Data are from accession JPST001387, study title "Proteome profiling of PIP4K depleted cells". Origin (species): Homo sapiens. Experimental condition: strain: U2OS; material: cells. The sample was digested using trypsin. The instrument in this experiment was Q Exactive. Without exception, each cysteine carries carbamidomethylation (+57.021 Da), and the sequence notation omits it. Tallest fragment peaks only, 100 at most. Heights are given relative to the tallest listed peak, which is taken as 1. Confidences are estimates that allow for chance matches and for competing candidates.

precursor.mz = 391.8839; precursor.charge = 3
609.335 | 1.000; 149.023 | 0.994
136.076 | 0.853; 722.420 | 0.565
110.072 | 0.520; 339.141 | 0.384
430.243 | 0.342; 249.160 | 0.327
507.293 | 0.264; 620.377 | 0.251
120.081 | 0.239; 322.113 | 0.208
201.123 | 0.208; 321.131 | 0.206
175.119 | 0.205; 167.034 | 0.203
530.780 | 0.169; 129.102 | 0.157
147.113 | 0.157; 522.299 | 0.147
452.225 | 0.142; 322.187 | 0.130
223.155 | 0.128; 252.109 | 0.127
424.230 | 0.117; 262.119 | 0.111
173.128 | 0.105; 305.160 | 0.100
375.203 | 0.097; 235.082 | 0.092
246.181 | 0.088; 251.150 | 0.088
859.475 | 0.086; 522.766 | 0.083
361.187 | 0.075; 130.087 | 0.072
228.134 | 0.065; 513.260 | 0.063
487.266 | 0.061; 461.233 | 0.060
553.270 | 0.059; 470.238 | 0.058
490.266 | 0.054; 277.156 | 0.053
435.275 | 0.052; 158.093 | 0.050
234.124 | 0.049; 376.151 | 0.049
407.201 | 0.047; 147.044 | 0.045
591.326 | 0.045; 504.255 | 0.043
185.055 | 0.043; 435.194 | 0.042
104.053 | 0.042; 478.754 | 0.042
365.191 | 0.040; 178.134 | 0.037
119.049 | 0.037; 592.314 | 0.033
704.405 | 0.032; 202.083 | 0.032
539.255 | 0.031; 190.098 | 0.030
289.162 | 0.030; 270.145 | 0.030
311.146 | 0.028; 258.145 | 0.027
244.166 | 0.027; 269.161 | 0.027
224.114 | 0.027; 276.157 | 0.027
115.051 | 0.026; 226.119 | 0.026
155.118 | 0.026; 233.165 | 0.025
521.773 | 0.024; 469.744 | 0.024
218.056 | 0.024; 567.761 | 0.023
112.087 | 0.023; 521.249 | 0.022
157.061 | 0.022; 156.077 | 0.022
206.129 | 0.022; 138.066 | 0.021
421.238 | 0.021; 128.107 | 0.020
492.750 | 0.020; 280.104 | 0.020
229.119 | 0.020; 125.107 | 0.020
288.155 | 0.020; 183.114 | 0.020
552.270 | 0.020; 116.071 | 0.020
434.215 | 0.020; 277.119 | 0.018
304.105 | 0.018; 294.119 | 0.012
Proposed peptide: LSNHISSLFR
Probability: 0.99
Precursor error: -0.3 ppm
Matched intensity: 51%
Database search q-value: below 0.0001
Protein's organism: Homo sapiens
Observed mass: 1172.630 Da
Order not shown by the fragments: none
Fragment annotation: 609.335 y5 | 722.420 y6 | 110.072 imm(H) | 339.141 SNH internal | 430.243 y7^2 | 120.081 imm(F) | 201.123 b2 | 321.131 SNH-18 internal | 175.119 y1 | 530.780 y9^2 | 522.299 y4 | 452.225 b4 | 322.187 y2 | 223.155 HI-28 internal | 252.109 NH internal | 424.230 a4 | 173.128 a2 | 305.160 y2-17 | 251.150 HI internal | 859.475 y7 | 361.187 b7-18^2 | 487.266 y8^2 | 435.275 y3 | 158.093 y1-17 | 591.326 y5-18 | 435.194 b4-17 | 478.754 y8-17^2 | 365.191 NHI internal | 592.314 y5-17 | 704.405 y6-18 | 202.083 SN internal | 270.145 ISS-18 internal | 224.114 NH-28 internal | 521.773 y9-18^2 | 112.087 imm(R-17) | 421.238 y7-18^2 | 288.155 ISS internal | 183.114 b2-18 | 434.215 b4-18